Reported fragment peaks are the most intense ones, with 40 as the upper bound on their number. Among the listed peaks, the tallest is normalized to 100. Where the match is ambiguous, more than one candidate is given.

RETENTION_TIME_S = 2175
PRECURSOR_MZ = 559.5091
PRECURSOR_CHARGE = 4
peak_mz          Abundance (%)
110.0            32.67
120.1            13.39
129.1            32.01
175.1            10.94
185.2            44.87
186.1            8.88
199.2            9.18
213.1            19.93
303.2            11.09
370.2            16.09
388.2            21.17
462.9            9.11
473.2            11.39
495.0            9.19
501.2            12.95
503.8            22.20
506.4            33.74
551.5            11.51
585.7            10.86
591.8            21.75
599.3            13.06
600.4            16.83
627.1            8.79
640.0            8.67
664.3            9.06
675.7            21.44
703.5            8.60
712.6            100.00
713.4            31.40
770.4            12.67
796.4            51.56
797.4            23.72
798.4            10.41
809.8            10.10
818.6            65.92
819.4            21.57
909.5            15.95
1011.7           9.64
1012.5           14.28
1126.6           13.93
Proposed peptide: VLSYHPDPEADSKGC[+57.0215]FEQR
Confidence: 0.99
Lower-ranked matches: none
Modified residues: carbamidomethylation on C15
Mass error: +0.5 ppm
Matched intensity: 62%
Backbone bonds with an ion: 12 of 18
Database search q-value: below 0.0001
Source protein: Uncharacterized protein (TGME49_235380, S8EZW4)
Species: Toxoplasma gondii
Residues the ladder does not order: V1-L2, S3-Y4, P6-D7, G14-E17
Explained peaks: y1 (175.1); y2 (303.2); y6 (796.4); y7 2+ (462.9); y8 2+ (506.4); y9 (1126.6); y10 2+ (599.3); y11 2+ (664.3); y12 2+ (712.6); y14 2+ (818.6); y15 3+ (591.8); b2 (213.1); b5 (600.4); b8 (909.5); y12-H2O 2+ (703.5); a2 (185.2); imm(H) (110.0); imm(F) (120.1); y6 iso1 (797.4)

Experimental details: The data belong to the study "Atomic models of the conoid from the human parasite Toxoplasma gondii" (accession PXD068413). The analysed material came from Toxoplasma gondii. Proteolytic enzyme: trypsin. The peptides were measured on Orbitrap Eclipse. Low-resolution MS/MS; allow 0.5 m/z on fragment masses.